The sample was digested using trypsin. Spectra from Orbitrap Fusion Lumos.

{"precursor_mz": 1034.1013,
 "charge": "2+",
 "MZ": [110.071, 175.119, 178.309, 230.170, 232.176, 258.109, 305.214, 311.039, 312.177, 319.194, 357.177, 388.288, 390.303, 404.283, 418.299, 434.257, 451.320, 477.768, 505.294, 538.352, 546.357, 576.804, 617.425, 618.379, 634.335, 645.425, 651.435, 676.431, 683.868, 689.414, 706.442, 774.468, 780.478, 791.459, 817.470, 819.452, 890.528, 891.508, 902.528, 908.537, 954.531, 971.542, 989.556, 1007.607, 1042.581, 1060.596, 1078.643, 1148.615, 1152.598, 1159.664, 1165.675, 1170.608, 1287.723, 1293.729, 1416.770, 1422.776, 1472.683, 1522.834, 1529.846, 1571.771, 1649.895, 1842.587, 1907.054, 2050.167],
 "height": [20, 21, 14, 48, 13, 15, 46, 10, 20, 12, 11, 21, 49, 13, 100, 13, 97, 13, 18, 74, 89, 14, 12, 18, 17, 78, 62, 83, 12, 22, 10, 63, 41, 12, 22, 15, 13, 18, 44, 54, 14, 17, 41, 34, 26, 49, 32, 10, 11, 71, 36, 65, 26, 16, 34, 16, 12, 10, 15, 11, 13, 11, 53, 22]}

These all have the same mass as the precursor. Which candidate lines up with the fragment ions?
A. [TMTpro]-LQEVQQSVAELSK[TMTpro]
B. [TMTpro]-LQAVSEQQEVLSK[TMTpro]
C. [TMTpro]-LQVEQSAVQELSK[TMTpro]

Answer: C

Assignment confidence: 0.99
Identified fragments:
mz,ion
258.11,int. EQ
305.21,intact tag
357.18,int. QVE
390.30,a1
418.30,b1
451.32,y1
538.35,y2
546.36,b2
617.43,a3
645.43,b3
651.44,y3
774.47,b4
780.48,y4
890.53,y5-H2O
891.51,y5-NH3
902.53,b5
908.54,y5
971.54,b6-H2O
989.56,b6
1007.61,y6
1042.58,b7-H2O
1060.60,b7
1078.64,y7
1159.66,b8
1165.68,y8
1287.72,b9
1293.73,y9
1416.77,b10
1422.78,y10
1529.85,b11
1649.90,y12